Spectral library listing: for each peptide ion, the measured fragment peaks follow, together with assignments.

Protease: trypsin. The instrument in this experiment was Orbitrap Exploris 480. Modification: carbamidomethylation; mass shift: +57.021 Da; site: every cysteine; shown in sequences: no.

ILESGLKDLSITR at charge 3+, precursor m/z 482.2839
704.395,100 y6 | 226.553,91 | 199.181,88 a2 | 129.102,75 | 609.837,71 y11²⁺ | 666.379,65 y12²⁺ | 600.831,63 y11-H2O²⁺ | 545.318,59 y10²⁺ |
832.487,55 y7 | 589.363,44 y5 | 476.283,33 y4 | 227.176,32 b2 | 416.748,26 y7²⁺ | 1089.625,19 y10 | 1002.596,19 y9 | 215.139,19 internal IT |
274.104,17 internal ESG | 243.134,17 internal LE | 175.119,17 y1 | 501.802,15 y9²⁺ | 389.253,12 y3 | 276.167,11 y2 | 387.188,10 internal LESG | 256.094,9 internal ESG-H2O |
359.193,8 | 242.187,8 internal LK | 536.813,8 y10-NH3²⁺ | 706.392,7 | 143.119,7 | 259.140,7 y2-NH3 | 473.286,7 y8²⁺ | 657.377,7 y12-H2O²⁺ |
1139.081,7 | 1218.676,7 y11 | 199.071,6 internal ES-H2O | 875.366,6 | 217.084,6 internal ES | 501.271,6 | 945.564,6 y8 | 612.299,6 |
188.271,6 | 400.725,5 | 401.842,5 | 408.230,5 y7-NH3²⁺ | 134.941,5 | 136.076,5
P(correct): 99%

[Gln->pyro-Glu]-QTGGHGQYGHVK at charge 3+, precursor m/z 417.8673
226.553,100 | 346.974,17 | 140.071,17 | 136.076,11 imm(Y) | 175.119,11 | 185.092,9 a2 | 147.113,9 y1 | 520.256,9 y10²⁺ |
788.403,6 y7 | 130.086,6 y1-NH3 | 463.236,6 y8²⁺ | 538.233,5 | 649.275,5 b7 | 440.262,5 y4 | 208.708,4 | 178.063,4 |
454.722,4 y8-NH3²⁺ | 353.988,4 | 190.003,4 | 142.604,4
P(correct): 99%

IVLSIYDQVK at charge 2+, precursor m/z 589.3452
226.552,100 | 185.164,30 a2 | 213.160,23 b2 | 965.529,16 y8 | 852.451,12 y7 | 652.325,8 y5 | 129.102,6 y1-H2O | 668.408,6 |
136.076,6 imm(Y) | 765.415,6 y6 | 157.133,5 | 226.525,5 | 227.493,5 | 147.113,4 y1 | 1003.447,4 | 392.381,4 |
366.770,4 | 137.873,4 | 485.515,4 | 138.119,4 | 137.590,3
P(correct): 99%